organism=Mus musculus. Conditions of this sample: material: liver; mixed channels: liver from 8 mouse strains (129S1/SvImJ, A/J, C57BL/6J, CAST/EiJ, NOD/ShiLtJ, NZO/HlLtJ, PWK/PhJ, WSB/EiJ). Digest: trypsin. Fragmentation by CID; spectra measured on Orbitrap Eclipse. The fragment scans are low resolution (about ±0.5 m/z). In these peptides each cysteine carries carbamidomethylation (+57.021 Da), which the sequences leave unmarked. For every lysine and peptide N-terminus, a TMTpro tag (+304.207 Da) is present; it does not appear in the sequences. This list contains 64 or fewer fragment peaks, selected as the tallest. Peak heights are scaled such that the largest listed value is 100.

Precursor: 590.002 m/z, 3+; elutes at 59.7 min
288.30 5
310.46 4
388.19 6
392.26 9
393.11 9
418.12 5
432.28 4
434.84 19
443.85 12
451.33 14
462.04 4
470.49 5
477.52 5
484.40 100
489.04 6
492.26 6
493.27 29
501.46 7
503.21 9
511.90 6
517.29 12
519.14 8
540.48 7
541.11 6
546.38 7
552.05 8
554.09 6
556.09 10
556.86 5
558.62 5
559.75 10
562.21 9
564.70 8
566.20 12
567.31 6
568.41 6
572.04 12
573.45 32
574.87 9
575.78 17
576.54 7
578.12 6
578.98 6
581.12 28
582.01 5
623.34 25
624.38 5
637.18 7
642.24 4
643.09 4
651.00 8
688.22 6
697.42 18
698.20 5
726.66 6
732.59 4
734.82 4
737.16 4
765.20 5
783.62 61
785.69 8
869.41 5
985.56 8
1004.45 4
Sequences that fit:
1. IPQAATVCGDK | confident, 99%
Formula: C64[13C]14H132N16[15N]4O23S
Backbone bonds with an ion: 6 of 10
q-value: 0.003
Source protein: Protein transport protein Sec16B (Sec16b, Q91XT4)
Residues: 502-512
Precursor neutral mass: 1766.984 Da
Residues whose order the peaks leave open: I1-A5
Fragment ions: 392.26 (y4^2) | 393.11 (b5^2) | 434.84 (b6-H2O^2) | 443.85 (b6^2) | 451.33 (y1) | 484.40 (b7-H2O^2) | 492.26 (y6^2) | 493.27 (b7^2) | 566.20 (y2) | 567.31 (y2 13C) | 573.45 (b8^2) | 623.34 (y3) | 624.38 (y3 13C) | 697.42 (b4-NH3) | 783.62 (y4) | 985.56 (b7)